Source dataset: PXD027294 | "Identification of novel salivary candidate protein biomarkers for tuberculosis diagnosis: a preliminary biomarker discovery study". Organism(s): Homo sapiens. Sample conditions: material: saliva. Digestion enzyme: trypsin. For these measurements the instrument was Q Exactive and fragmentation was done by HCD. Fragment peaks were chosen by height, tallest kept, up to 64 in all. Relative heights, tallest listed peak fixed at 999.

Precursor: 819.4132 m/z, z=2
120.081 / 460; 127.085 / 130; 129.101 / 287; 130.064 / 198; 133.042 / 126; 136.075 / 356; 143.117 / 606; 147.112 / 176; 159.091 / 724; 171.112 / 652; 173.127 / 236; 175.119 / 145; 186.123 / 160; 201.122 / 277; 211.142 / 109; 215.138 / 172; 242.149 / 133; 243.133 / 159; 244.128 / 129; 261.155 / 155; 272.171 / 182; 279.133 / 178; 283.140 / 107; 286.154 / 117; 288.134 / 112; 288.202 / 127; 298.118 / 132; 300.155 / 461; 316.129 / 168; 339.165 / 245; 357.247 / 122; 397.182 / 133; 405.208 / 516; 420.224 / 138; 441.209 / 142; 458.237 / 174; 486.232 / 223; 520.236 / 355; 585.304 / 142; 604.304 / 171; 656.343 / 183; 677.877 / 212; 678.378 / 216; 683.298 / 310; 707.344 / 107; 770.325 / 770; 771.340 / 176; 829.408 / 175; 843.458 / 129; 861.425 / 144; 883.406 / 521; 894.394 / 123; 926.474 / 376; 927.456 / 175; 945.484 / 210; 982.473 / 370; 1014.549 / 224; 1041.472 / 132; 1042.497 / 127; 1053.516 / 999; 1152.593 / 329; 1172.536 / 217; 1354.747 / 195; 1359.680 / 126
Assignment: GLEWVAVISYDGSNK
Probability correct: 99%
Could also be: -
Modified residues: none
Formula: C74H112N18O24
Theoretical neutral mass: 1636.8097 Da
Bonds covered: 12 of 14
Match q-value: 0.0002
Neutral mass: 1636.812 Da
Peak annotations: [(129.101, "y1-H2O"), (136.075, "immonium Y"), (143.117, "a2"), (147.112, "y1"), (159.091, "immonium W"), (171.112, "b2"), (173.127, "internal-IS-CO"), (201.122, "internal-IS"), (215.138, "internal-LE-CO"), (243.133, "internal-LE"), (244.128, "y2-NH3"), (261.155, "y2"), (286.154, "internal-WV"), (288.134, "internal-EW-CO"), (298.118, "internal-EW-H2O"), (300.155, "b3"), (316.129, "internal-EW"), (405.208, "y4"), (458.237, "a4"), (486.232, "b4"), (520.236, "y5"), (585.304, "b5"), (656.343, "b6"), (683.298, "y6"), (770.325, "y7"), (883.406, "y8"), (982.473, "y9"), (1053.516, "y10"), (1152.593, "y11"), (1359.680, "b13-H2O")]